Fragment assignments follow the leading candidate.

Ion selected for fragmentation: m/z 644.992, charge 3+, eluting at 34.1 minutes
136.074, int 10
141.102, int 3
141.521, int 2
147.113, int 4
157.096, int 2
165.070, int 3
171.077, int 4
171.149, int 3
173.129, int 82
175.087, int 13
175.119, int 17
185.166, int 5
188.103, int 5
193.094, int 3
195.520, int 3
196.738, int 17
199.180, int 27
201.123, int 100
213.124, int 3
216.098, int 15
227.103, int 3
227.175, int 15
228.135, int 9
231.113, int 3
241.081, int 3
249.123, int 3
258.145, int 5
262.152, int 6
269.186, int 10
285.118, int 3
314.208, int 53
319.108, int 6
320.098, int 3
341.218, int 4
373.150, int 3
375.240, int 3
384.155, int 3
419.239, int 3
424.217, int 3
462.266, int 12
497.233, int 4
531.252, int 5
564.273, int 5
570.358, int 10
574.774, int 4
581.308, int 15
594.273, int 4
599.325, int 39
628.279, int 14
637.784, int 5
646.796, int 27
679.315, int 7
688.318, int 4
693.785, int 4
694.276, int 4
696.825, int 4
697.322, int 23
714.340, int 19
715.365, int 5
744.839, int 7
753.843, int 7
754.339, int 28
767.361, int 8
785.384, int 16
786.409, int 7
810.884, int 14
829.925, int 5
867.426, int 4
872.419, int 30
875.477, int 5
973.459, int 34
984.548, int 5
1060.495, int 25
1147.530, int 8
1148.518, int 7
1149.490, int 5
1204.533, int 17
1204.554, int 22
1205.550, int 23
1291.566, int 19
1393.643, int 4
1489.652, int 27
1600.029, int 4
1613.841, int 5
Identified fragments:
* 175.119 = y1 +R
* 262.152 = y2 +S
* 375.240 = y3 +L
* 462.266 = y4 +S
* 599.325 = y5 +H
* 714.340 = y6 +D
* 785.384 = y7 +A
* 872.419 = y8 +S
* 973.459 = y9 +T
* 1060.495 = y10 +S
* 1147.530 = y11 +S
* 1204.554 = y12 +G
* 1291.566 = y13 +S
* 696.825 = y14++ +T
* 753.843 = y15++ +N
* 201.123 = b2 +SL
* 314.208 = b3 +L
* 581.308 = y5-H2O
* 697.322 = y6-NH3
* 594.273 = y12-NH3++
* 637.784 = y13-NH3++
* 688.318 = y14-NH3++
* 1489.652 = y15-NH3
* 744.839 = y15-H2O++
* 173.129 = a2
* 188.103 = internal-NT-CO
* 199.180 = internal-LL-CO
* 216.098 = internal-NT
* 227.175 = internal-LL
* 228.135 = internal-LN
* 341.218 = internal-LLN
* 1205.550 = y12 isotope
Suggested sequence: SLLLNTSGSSTSADHSLSR, near certain
Modified residues: none
Calculated monoisotopic mass: 1931.9548 Da
Backbone bonds with an ion: 17 of 18
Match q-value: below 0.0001
Measured neutral mass: 1931.954 Da

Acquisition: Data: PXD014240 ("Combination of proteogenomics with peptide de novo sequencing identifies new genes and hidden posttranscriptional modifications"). The biological source of the sample is Sordaria macrospora. The proteins were cleaved with trypsin.